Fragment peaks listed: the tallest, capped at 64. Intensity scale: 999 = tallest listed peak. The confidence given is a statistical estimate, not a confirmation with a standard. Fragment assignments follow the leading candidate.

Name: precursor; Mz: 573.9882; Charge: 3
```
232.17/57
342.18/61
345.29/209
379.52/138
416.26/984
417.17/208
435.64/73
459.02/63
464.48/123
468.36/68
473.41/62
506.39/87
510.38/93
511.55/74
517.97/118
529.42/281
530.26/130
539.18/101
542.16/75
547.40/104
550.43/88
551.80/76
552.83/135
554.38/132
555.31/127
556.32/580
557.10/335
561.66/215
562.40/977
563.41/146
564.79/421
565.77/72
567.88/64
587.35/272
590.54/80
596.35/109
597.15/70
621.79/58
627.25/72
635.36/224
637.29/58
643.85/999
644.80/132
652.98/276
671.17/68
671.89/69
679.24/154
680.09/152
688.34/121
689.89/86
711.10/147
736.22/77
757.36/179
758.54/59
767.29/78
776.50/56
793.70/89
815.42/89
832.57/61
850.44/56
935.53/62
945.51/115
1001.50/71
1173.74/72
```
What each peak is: 232.17 y2 +GR, 345.29 y3 +I, 416.26 y4 +A, 529.42 y5 +L, 757.36 y7 +NN, 379.52 y7++, 590.54 y11++, 711.10 y13++ +IQ, 850.44 b8, 539.18 b10++ +IN, 596.35 b11++ +N, 652.98 b12++ +L, 688.34 b13++ +A, 832.57 b8-H2O, 945.51 b9-H2O, 473.41 b9-H2O++, 1173.74 b11-H2O, 587.35 b11-H2O++, 643.85 b12-H2O++ or y6, 417.17 y4 isotope, 530.26 y5 isotope, 758.54 y7 isotope
Peptide: EGIIQHATINNLAIGR (confidence 0.99)
Monoisotopic mass: 1718.9428 Da; Precursor mass error: +0.0 ppm; Bonds covered: 9 of 15; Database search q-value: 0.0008; Protein match: thioredoxin-dependent peroxiredoxin (KP509_26G053500, A0A8T2RKZ8); Location: 210-225; Stretches of unproven order: E1-I3, I4-Q5, H6-T8, G15-R16

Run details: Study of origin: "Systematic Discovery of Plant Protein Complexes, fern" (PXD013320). The analysed material came from Ceratopteris richardii. Sample details: run type: fraction series; material: frond extract; extract: native extract, size exclusion chromatography. Proteins were subjected to digestion with trypsin. The mass spectrometer was Orbitrap Fusion. Fragments were measured at unit resolution, so match them within 0.5 m/z.